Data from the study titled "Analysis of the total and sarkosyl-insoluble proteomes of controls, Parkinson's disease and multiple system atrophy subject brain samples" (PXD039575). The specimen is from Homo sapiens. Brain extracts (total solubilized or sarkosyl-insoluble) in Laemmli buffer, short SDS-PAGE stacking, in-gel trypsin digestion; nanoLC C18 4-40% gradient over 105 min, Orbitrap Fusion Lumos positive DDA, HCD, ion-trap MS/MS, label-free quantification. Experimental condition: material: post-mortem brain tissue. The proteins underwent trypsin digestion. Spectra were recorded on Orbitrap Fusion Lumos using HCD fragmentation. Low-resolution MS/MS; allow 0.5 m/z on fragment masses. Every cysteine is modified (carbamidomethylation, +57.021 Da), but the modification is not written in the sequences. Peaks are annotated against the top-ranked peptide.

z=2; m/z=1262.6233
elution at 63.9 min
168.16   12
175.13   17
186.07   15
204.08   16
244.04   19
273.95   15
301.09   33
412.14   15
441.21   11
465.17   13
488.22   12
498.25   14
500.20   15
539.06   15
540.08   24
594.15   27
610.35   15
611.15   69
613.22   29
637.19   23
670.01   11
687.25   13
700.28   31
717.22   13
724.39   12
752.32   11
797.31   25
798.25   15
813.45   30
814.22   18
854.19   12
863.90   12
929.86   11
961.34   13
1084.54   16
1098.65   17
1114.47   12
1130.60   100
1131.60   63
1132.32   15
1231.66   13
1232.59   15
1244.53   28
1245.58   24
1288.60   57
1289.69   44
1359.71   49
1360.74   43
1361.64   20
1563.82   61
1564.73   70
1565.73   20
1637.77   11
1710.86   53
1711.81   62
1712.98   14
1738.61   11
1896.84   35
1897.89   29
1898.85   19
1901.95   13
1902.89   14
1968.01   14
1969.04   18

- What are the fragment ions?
  175.13 (y1 +R), 613.22 (y5), 700.28 (y6 +S), 813.45 (y7 +L), 1130.60 (y10 +PGY), 1231.66 (y11 +T), 1288.60 (y12 +G), 1359.71 (y13 +A), 1563.82 (y15 +GF), 1710.86 (y16 +F), 1896.84 (y17 +W), 1968.01 (y18 +A), 186.07 (b2 +QG), 301.09 (b3 +D), 961.34 (b8), 1711.81 (b16), 498.25 (y4-H2O), 168.16 (b2-H2O), 412.14 (b4-NH3), 539.06 (b5-H2O), 540.08 (b5-NH3), 610.35 (b6-H2O), 611.15 (b6-NH3), 797.31 (b7-NH3), 798.25 (b7-NH3 M+1), 1131.60 (y10 M+1), 1289.69 (y12 M+1), 1360.74 (y13 M+1), 1564.73 (y15 M+1), 1712.98 (b16 M+1), 1897.89 (y17 M+1), 1969.04 (y18 M+1)

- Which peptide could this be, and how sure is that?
  QGDQQAWFGFAGTPGYLSPEVLR
P(correct): 0.99

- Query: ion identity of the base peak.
  You are looking at y10 at m/z 1130.60, which corresponds to the last 10 residues (PGYLSPEVLR), charge 1+.